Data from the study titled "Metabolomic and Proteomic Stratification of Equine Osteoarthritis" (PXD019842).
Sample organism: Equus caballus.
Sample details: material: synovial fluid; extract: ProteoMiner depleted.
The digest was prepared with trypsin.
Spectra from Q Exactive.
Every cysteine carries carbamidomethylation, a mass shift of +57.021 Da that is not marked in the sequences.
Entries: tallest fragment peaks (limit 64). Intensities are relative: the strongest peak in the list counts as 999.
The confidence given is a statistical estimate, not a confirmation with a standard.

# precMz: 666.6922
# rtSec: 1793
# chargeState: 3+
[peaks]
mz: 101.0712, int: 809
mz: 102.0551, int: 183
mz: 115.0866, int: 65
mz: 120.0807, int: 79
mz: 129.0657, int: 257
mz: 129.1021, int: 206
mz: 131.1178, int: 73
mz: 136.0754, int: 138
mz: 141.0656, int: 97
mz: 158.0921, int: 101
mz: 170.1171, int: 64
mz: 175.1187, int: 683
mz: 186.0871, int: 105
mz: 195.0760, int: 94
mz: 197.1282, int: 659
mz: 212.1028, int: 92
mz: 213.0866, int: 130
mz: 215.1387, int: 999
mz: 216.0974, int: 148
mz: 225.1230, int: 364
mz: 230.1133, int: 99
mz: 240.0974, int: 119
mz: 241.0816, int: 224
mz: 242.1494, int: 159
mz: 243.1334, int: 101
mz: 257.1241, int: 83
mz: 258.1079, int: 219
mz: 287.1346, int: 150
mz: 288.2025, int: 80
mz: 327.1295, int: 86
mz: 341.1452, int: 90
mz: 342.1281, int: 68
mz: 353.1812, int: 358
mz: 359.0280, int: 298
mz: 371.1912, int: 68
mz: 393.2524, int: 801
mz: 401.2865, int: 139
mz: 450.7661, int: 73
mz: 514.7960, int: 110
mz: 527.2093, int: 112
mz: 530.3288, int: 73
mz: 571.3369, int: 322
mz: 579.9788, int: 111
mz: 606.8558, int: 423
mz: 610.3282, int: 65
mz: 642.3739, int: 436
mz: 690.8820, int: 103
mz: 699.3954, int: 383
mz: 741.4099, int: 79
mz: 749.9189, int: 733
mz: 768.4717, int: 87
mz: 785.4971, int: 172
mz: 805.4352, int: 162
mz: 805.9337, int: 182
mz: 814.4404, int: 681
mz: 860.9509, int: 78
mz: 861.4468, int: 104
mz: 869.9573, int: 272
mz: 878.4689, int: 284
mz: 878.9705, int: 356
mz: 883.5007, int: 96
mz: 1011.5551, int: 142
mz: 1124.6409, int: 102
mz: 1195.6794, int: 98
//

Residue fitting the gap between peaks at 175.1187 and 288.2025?
The step is 113.0838; leucine or isoleucine (L/I) has residue mass 113.0841 and matches it.

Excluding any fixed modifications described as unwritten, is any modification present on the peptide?
None to report.

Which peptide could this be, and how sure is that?
ELQETNAALQDVRELLR - 0.99

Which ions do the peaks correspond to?
mz,ion
101.07,imm Q
102.06,a(1)
158.09,y(1)-NH3
175.12,y(1)
186.09,NA internal
215.14,a(2)
216.10,TN internal
225.12,b(2)-H2O
230.11,QE-CO internal
240.10,QE-H2O internal
242.15,LQ internal
243.13,b(2)
257.12,NAA internal
258.11,QE internal
287.13,TNA internal
288.20,y(2)
353.18,b(3)-H2O
371.19,b(3)
393.25,y(6)++
401.29,y(3)
450.77,y(7)++
514.80,y(8)++
530.33,y(4)
571.34,y(9)++
606.86,y(10)++
642.37,y(11)++
690.88,y(12)-NH3++
699.40,y(12)++
741.41,y(13)-NH3++
749.92,y(13)++
768.47,y(6)-NH3
785.50,y(6)
805.44,y(14)-H2O++
805.93,y(14)-NH3++
814.44,y(14)++
869.96,y(15)-NH3++
878.47,y(15)++
878.97,y(15)++ iso1
883.50,y(7)-NH3
1011.56,y(8)-NH3
1124.64,y(9)-NH3
1195.68,y(10)-NH3

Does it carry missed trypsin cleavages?
1; cleavage was missed after R13.